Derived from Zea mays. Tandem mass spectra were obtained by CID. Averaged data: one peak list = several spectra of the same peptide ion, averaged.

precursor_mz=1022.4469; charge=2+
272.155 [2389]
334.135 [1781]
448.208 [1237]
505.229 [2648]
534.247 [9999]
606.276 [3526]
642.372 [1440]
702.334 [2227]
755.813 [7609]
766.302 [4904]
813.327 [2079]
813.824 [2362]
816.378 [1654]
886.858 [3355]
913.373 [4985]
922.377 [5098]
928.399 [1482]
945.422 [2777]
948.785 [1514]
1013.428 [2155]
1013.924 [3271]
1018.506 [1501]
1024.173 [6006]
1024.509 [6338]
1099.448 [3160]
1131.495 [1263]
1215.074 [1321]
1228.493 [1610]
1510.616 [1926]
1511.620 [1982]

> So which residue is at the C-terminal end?
The residue is arginine (R).

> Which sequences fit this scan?
SIAFDPANEWFC[+57.0215]TGSADR
Confidence: 99%

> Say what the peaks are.
272.155 (b(3)); 334.135 (int(AFD)); 448.208 (y(4)); 505.229 (y(5)); 534.247 (b(5)); 606.276 (y(6)); 702.334 (b(7)); 755.813 (y(13)(2+)); 766.302 (y(7)); 813.327 (y(14)(2+)); 813.824 (y(14)(2+) M+1); 816.378 (b(8)); 886.858 (y(15)(2+)); 913.373 (y(8)); 922.377 (y(16)(2+)); 928.399 (b(9)-17); 945.422 (b(9)); 1013.428 (prec-18(2+)); 1013.924 (prec-17(2+)); 1099.448 (y(9)); 1131.495 (b(10)); 1228.493 (y(10)); 1510.616 (y(13)); 1511.620 (y(13) M+1)